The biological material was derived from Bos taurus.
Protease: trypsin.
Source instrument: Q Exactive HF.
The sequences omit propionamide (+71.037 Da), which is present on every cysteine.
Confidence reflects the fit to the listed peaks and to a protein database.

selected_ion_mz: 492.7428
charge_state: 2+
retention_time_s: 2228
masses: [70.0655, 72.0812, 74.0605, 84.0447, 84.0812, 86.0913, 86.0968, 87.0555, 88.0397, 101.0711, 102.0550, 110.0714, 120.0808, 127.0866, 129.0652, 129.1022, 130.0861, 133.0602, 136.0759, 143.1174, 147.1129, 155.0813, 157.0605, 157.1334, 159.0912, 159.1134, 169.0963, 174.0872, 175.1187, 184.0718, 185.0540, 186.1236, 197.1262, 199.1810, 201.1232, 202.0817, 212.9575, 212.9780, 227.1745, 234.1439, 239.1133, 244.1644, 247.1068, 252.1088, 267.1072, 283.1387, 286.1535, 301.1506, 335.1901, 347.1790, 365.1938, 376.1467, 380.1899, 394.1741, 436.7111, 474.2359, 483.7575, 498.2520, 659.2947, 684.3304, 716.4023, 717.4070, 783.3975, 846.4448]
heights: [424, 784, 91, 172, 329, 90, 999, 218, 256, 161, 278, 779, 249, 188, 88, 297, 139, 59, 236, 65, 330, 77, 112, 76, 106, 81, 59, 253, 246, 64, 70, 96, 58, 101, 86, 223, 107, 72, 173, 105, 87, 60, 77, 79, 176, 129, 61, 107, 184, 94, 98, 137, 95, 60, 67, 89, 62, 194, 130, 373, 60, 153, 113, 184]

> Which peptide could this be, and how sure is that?
NSVWYTSK
Conf.: 0.99

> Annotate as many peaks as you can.
72.0812 V immonium
74.0605 T immonium
84.0812 K-NH3 immonium
87.0555 a1
129.1022 y1-H2O
130.0861 y1-NH3
136.0759 Y immonium
147.1129 y1
159.0912 W immonium
174.0872 a2
184.0718 b2-H2O
185.0540 b2-NH3
202.0817 b2
234.1439 y2
283.1387 b3-H2O
301.1506 b3
335.1901 y3
498.2520 y4
684.3304 y5
783.3975 y6

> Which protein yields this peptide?
Tissue alpha-L-fucosidase (FUCA1, Q2KIM0), residues 385 to 392.

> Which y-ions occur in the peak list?
y1, y2, y3, y4, y5 and y6.

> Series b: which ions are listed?
b2 and b3.